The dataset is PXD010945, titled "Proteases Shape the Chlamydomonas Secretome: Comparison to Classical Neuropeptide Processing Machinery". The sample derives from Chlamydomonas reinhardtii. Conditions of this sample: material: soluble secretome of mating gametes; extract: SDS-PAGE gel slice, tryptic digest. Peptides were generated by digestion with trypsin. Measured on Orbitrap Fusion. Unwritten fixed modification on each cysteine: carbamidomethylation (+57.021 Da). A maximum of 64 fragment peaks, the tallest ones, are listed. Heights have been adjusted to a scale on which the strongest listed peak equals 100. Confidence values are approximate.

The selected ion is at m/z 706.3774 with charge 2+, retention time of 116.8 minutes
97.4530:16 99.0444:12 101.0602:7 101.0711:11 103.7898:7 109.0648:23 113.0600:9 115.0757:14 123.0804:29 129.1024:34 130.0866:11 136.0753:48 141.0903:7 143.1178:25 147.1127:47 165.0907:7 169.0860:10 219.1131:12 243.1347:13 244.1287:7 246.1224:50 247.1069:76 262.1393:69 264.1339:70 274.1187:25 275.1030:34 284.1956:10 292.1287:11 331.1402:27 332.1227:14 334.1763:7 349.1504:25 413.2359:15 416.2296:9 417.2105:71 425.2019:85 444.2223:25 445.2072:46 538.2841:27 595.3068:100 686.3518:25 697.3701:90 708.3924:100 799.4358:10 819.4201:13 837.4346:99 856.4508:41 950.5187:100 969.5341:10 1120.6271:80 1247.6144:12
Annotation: {"147.11": "y1", "262.14": "y2", "425.20": "y3", "538.28": "y4", "595.31": "y5", "708.39": "y6", "837.43": "y7", "950.52": "y8", "1120.63": "y10", "292.13": "b2", "349.15": "b3", "129.10": "y1-H2O", "130.09": "y1-NH3", "244.13": "y2-H2O", "819.42": "y7-H2O", "274.12": "b2-H2O", "275.10": "b2-NH3", "331.14": "b3-H2O", "332.12": "b3-NH3", "444.22": "b4-H2O", "445.21": "b4-NH3", "686.35": "b6-H2O", "799.44": "b7-H2O", "856.45": "b8-H2O", "969.53": "b9-H2O", "101.07": "a1", "264.13": "a2", "697.37": "parent-H2O^2", "243.13": "int. LE", "284.20": "int. GLL", "334.18": "int. YGL", "413.24": "int. GLLE", "136.08": "Imm-Y"}
Assignment: QYGLLELGLYDK (secure, 99%)
Modified residues: none | Elemental formula: C66H102N14O20 | Calculated monoisotopic mass: 1410.7395 Da | Precursor error: +0.5 ppm | Backbone bonds with an ion: 10 of 11 | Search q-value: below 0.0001 | From protein: C-type lectin domain-containing protein (CHLRE_03g155750v5, A0A2K3DW02) | Position in protein: 196-207 | Organism: Chlamydomonas reinhardtii | Measured neutral mass: 1410.740 Da | Order taken from the database: Q1-Y2